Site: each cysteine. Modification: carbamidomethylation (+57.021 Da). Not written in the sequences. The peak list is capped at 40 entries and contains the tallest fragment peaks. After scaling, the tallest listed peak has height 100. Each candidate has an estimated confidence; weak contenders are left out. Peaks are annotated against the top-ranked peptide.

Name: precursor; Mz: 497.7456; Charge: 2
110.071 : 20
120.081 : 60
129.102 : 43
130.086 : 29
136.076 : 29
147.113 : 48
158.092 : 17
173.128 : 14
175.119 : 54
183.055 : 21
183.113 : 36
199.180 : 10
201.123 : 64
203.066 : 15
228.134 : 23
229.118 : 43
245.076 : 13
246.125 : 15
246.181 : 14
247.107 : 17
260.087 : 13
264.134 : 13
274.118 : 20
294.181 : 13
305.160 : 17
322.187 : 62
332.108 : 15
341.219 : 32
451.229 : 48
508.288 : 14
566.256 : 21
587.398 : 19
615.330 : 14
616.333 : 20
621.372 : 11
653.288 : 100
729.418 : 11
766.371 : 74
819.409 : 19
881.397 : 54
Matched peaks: F immonium = 120.08, y1-NH3 = 158.09, y1 = 175.12, a2 = 201.12, internal SD = 203.07, b2 = 229.12, internal DE = 245.08, y2-NH3 = 305.16, y2 = 322.19, internal SDE = 332.11, y3 = 451.23, y4 = 566.26, y5 = 653.29, y6 = 766.37, y7 = 881.40
Peptide: LDISDEFR - 99%
Mods: none
Molecular formula: C43H67N11O16
Monoisotopic mass: 993.4767 Da
Backbone bonds with an ion: 7 of 7
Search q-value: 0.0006
Measured neutral mass: 993.477 Da
Order taken from the database: none

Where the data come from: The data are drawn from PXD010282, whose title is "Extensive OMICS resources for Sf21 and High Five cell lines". The study's record names Spodoptera frugiperda and Trichoplusia ni. Recorded for this sample: strain: Sf21; material: cells; extract: tryptic peptides, high pH reversed-phase prefractionated; method: MaxQuant Andromeda peak list, HCD FTMS. Enzyme: trypsin. The peak lists were processed by MaxQuant, which moves fragments of known charge to their 1+ m/z.